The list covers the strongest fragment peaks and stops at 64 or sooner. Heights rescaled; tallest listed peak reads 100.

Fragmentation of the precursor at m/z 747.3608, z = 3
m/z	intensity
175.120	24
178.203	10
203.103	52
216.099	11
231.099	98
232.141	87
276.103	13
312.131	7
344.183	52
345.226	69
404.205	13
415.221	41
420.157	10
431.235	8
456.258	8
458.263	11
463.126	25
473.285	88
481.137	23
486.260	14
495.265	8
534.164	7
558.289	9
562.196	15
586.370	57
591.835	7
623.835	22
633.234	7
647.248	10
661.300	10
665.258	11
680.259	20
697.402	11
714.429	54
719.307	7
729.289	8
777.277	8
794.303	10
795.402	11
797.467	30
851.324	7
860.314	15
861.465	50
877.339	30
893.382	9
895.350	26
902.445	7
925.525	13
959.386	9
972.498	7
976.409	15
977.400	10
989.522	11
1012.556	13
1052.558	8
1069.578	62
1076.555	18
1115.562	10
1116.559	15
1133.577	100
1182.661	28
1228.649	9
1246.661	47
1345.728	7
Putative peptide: TELAC(triox)NNTVIGSQM(ox)QLQLGR
Confidence in the match: probable
Mods: trioxidation on C5 and oxidation on M14
Elemental formula: C89H154N28O35S2
Theoretical neutral mass: 2239.0573 Da
Error: +1.5 ppm
Matched intensity: 85%
Source protein: Histone-lysine N-methyltransferase SETD5 (SETD5, Q9C0A6)
Position in protein: 256-275
Order taken from the database: T1-E2, C5-N6
Explained peaks: y1 = 175.120, a2 = 203.103, internal NT = 216.099, b2 = 231.099, y2 = 232.141, internal QM(ox) = 276.103, b3 = 344.183, y3 = 345.226, b4 = 415.221, internal GSQM(ox) = 420.157, y7(2+) = 431.235, y4-17 = 456.258, y4 = 473.285, internal C(triox)NNT = 481.137, y8(2+) = 495.265, y10-18(2+) = 558.289, y5 = 586.370, y11-64(2+) = 591.835, y11(2+) = 623.835, b6 = 680.259, y6-17 = 697.402, y6 = 714.429, b7-17 = 777.277, b7 = 794.303, y7-64 = 797.467, y7 = 861.465, b8-18 = 877.339, b8 = 895.350, y8-64 = 925.525, y8-17 = 972.498, b9-18 = 976.409, b9-17 = 977.400, y8 = 989.522, y9-64 = 1012.556, y10-64 = 1069.578, y9 = 1076.555, y10-18 = 1115.562, y10-17 = 1116.559, y10 = 1133.577, y11-64 = 1182.661, y11-18 = 1228.649, y11 = 1246.661, y12 = 1345.728

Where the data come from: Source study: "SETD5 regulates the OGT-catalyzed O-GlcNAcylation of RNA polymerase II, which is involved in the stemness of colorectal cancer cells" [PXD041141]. Sample organism: Homo sapiens. Conditions of this sample: material: cells; genotype: overexpression of Flag-tagged SETD5 and OGT; treatment: Thiamet-G (OGA inhibitor); extract: anti-FLAG immunoprecipitation, SETD5 gel band in-gel tryptic digest. Protease: trypsin. Peptides were fragmented with HCD and the spectra were recorded on Orbitrap Fusion Lumos.